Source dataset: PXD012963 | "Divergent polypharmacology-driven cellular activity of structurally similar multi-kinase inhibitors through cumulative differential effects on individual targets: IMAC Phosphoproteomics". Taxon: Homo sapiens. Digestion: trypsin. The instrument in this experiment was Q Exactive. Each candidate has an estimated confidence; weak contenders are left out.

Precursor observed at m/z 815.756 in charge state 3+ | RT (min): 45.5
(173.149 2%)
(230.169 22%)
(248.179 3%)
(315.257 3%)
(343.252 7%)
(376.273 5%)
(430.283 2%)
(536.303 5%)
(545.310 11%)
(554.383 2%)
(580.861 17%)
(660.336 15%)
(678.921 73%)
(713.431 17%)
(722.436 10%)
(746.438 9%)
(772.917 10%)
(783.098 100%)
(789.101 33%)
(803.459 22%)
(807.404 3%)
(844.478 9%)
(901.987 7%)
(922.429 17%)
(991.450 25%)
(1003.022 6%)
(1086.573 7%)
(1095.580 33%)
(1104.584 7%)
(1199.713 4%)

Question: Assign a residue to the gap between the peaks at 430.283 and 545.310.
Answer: The spacing comes out at 115.027. That corresponds to aspartate (D), residue mass 115.027.

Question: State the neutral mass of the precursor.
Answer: 2444.246 Da = 3 × (m/z − 1.00728).

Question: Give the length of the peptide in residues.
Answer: It contains 15 residues.

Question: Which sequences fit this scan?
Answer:
* [TMT6plex]-LSDDFDS[Phospho]PVK[TMT6plex]GPLC[Carbamidomethyl]K[TMT6plex] (99%)

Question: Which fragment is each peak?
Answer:
y1	376.273
y2	536.303
y4	746.438
y5	803.459
y6^2+	580.861
y8^2+	678.921
b1	343.252
b2	430.283
b3	545.310
b4	660.336
b5	807.404
b6	922.429
y9-H3PO4^2+	713.431
y11-H3PO4^2+	844.478
y12-H3PO4^2+	901.987
y14-H3PO4^2+	1003.022
b7-H3PO4	991.450
b10-H3PO4^2+	772.917
a1	315.257
precursor-H3PO4^3+	783.098
internal PVK[TMT6plex]	554.383
tag ion	230.169

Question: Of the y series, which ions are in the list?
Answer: y1, y2, y4, y5, y6 and y8.

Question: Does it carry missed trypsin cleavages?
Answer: The enzyme failed to cut after K10, giving a count of 1.